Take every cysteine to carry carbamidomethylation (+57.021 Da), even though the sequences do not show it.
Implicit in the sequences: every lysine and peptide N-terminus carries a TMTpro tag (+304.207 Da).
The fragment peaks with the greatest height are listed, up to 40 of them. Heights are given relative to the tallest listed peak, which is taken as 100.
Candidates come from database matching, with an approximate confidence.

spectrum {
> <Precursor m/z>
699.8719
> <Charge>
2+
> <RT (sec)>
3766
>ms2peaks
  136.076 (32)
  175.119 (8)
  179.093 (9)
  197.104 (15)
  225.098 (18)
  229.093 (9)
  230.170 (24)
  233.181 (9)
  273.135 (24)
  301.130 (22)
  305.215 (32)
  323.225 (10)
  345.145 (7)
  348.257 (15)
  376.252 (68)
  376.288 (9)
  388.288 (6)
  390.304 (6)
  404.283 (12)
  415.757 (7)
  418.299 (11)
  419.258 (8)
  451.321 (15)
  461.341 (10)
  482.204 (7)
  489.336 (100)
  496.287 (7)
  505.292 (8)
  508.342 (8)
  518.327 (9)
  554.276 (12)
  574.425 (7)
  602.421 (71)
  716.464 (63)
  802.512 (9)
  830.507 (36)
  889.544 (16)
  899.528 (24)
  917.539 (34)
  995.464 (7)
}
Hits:
- ALLNNSHYY | very high
Mods: only the fixed ones | Calculated monoisotopic mass: 1397.7264 Da | Explained intensity: 77% | Source protein: Dihydrolipoyl dehydrogenase, mitochondrial (Dld, Q6P6R2) | Residues: 90-98 | Neutral mass: 1397.729 Da
Interpreted peaks:
* 136.076 = immonium Y
* 197.104 = int. SH-CO
* 225.098 = int. SH
* 229.093 = int. NN
* 273.135 = int. HY-CO
* 301.130 = int. HY
* 305.215 = cleaved tag
* 345.145 = y2
* 348.257 = a1
* 376.252 = b1
* 461.341 = a2
* 482.204 = y3
* 489.336 = b2
* 574.425 = a3
* 602.421 = b3
* 716.464 = b4
* 802.512 = a5
* 830.507 = b5
* 889.544 = a6
* 899.528 = b6-H2O
* 917.539 = b6

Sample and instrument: The sample is from Rattus norvegicus. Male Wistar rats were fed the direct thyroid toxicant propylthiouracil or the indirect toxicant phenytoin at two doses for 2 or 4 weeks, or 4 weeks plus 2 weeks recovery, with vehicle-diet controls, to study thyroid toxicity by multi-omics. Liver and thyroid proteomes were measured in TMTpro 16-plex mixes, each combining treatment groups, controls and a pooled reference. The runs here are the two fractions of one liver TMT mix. The sample: strain: Wistar (RjHan:WI), male; material: liver; fraction: 1. Digested with trypsin. The mass spectrometer used was Q Exactive HF, with HCD as the fragmentation method.